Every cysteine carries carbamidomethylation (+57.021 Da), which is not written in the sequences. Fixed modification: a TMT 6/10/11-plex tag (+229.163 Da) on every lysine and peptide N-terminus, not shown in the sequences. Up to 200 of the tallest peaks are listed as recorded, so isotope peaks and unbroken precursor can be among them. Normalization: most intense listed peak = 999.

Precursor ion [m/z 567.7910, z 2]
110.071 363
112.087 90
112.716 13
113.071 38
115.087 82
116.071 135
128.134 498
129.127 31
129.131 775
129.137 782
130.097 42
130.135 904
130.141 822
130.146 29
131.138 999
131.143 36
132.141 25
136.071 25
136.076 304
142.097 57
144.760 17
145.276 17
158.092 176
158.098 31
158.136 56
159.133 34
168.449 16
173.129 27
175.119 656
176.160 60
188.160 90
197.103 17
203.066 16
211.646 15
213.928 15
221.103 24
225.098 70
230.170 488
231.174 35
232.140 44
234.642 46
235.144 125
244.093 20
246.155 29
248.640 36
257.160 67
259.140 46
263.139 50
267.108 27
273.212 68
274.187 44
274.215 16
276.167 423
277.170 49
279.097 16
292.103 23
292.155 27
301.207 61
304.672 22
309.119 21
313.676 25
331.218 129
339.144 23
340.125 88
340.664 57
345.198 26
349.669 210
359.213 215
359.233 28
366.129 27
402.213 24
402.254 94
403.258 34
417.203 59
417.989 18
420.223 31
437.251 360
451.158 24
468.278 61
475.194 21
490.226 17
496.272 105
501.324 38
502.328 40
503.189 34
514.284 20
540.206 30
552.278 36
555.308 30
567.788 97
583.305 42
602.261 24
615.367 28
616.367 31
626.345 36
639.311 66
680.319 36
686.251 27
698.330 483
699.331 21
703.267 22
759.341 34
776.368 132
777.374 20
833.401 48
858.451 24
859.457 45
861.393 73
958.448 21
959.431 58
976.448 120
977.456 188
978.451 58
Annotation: 131.138 [reporter ion]; 130.135 [reporter ion]; 130.141 [reporter ion]; 129.137 [reporter ion]; 129.131 [reporter ion]; 175.119 [y1]; 128.134 [reporter ion]; 230.170 [intact tag]; 698.330 [b4]; 110.071 [immonium H]; 437.251 [y3]; 136.076 [immonium Y]; 359.213 [b1]; 349.669 [b4++]; 158.092 [y1-NH3]; 776.368 [y6]; 331.218 [a1]; 235.144 [int(YV-CO)]; 496.272 [b2]; 567.788 [parent++]; 112.087 [immonium R-NH3]; 340.125 [int(HSD)]; 861.393 [b5]; 225.098 [int(HS)]; 257.160 [y2-NH3]; 639.311 [y5]; 468.278 [a2]; 340.664 [b4-H2O++]; 263.139 [int(YV)]; 833.401 [a5]; 274.187 [y2]; 583.305 [b3]; 680.319 [b4-H2O]; 131.143 [reporter ion]; 552.278 [y4]; 231.174 [intact tag 13C]; 759.341 [y6-NH3]; 503.189 [int(HSDY)]; 129.127 [reporter ion]; 420.223 [y3-NH3]; 555.308 [a3]; 130.146 [reporter ion]; 366.129 [int(SDY)]; 132.141 [reporter ion 13C]; 699.331 [b4 13C]; 777.374 [y6 13C]; 197.103 [int(HS-CO)]; 203.066 [int(SD)]; 279.097 [int(DY)]
Plausible peptides:
* EHSDYVR (secure, 99%)
Modifications: only the fixed ones
Matched intensity: 77%
Bonds covered: 6 of 6
Species: Homo sapiens

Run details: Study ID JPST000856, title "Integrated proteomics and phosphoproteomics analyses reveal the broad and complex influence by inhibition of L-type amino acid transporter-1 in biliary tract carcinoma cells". Source species: Homo sapiens. Recorded for this sample: strain: KKU-100; material: biliary tract cancer cells; extract: whole proteome. Proteins were digested with trypsin. Mass spectrometer used: Q Exactive.